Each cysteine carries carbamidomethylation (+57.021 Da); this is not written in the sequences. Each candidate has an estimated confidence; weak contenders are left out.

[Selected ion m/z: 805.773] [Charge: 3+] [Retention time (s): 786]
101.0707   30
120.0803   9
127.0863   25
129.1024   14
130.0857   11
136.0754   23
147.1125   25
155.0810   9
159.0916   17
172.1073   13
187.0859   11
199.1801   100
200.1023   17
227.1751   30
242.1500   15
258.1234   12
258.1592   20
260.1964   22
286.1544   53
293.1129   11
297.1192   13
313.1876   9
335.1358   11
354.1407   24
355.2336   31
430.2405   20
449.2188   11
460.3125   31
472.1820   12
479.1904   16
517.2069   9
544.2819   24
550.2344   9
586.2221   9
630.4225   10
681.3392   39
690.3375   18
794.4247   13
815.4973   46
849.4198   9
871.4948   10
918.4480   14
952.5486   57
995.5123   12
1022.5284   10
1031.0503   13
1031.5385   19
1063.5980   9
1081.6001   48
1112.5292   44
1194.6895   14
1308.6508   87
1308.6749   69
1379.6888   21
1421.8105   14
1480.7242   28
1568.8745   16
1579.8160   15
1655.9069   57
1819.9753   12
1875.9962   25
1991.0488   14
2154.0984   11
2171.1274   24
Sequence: IIQANGYSFINIEHGQAVSLLK, probability 0.99
Mods: none; Monoisotopic mass: 2414.2958 Da; Backbone bonds with an ion: 14 of 21; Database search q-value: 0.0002; Precursor neutral mass: 2414.297 Da
Fragment annotation: y(1) 147.1125, y(2) 260.1964, y(4) 460.3125, y(6) 630.4225, y(8) 815.4973, y(9) 952.5486, y(10) 1081.6001, y(11) 1194.6895, y(13) 1421.8105, y(14) 1568.8745, y(15) 1655.9069, y(17) 1875.9962, b(2) 227.1751, b(3) 355.2336, y(1)-H2O 129.1024, y(1)-NH3 130.0857, y(10)-H2O 1063.5980, y(19)-NH3(2+) 1022.5284, y(20)-H2O 2171.1274, a(2) 199.1801, int. QA-CO 172.1073, int. QA 200.1023, int. IQ 242.1500, int. IQA 313.1876, int. NGY 335.1358, imm Q 101.0707, imm F 120.0803, imm Y 136.0754
Likely also present: VWYEWAVTAPVCSAIHNPTGR, 3+, precursor 805.40. Ions: b(2) 286.1544, y(4) 430.2405, b(3) 449.2188, y(5) 544.2819, y(6) 681.3392, y(7) 794.4247, y(10) 1112.5292, y(12) 1308.6508, y(13) 1379.6888, y(14) 1480.7242

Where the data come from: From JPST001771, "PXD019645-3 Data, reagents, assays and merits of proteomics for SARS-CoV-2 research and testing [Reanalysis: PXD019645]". The sample: material: cells. The peptides result from digestion with trypsin. The mass spectrometer was Orbitrap Fusion Lumos.